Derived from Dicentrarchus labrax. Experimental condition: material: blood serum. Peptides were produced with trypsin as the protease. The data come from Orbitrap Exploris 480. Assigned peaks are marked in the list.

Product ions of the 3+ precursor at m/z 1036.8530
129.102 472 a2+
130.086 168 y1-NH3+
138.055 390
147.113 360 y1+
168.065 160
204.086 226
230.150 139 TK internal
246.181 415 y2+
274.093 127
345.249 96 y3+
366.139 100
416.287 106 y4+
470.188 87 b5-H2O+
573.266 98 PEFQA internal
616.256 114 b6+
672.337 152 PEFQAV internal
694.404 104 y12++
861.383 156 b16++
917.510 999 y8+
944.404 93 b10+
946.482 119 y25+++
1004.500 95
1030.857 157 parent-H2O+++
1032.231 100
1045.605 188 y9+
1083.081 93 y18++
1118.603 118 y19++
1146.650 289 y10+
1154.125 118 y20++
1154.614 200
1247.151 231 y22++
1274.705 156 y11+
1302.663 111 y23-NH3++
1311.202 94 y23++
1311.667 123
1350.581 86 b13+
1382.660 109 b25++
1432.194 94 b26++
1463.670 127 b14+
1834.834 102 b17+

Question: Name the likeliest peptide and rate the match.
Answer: VGDSEQGQ(deam)AAKDYIEELQTKPEFQAVVK - 90%